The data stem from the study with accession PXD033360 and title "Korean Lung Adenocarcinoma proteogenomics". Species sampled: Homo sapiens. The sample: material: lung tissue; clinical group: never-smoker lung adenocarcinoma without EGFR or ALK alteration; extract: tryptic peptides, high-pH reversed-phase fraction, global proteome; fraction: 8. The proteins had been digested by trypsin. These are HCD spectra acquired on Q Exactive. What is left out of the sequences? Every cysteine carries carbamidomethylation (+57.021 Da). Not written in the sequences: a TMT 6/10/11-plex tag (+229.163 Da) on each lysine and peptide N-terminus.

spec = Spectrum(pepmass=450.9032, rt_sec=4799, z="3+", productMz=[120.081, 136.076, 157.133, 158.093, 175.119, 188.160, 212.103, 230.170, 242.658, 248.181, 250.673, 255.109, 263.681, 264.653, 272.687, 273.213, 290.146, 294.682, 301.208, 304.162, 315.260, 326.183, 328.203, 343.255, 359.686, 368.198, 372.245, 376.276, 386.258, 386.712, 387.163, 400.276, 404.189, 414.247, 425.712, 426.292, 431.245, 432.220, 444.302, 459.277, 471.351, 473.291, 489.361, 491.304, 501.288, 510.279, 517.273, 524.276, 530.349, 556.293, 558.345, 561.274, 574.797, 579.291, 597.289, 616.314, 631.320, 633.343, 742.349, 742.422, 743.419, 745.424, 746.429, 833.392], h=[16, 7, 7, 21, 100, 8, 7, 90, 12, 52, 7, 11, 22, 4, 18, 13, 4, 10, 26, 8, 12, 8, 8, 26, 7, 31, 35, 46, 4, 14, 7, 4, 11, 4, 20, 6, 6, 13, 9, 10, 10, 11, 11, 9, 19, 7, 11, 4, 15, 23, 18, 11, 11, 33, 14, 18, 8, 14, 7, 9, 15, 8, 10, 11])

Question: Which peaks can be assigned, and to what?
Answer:
y1+	175.119
y2+	304.162
y3+	432.220
y4+	579.291
y4++	290.146
y5++	368.198
y6++	425.712
b1+	301.208
b2+	372.245
b3+	501.288
b4+	616.314
b5++	386.712
b7++	524.276
y1-NH3+	158.093
y4-H2O+	561.274
y5-NH3++	359.686
y6-NH3+	833.392
a1+	273.213
a3+	473.291
immonium F	120.081
tag ion	230.170

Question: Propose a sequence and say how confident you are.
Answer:
1. AAEDRFQER | 0.99

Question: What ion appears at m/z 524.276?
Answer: The peak at m/z 524.276 is assigned to b7++, which represents the first 7 residues (AAEDRFQ), charge 2+.

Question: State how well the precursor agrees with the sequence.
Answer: Calculated m/z 450.9036 implies an error of -1.0 ppm.

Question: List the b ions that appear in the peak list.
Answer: b1, b2, b3, b4, b5 and b7.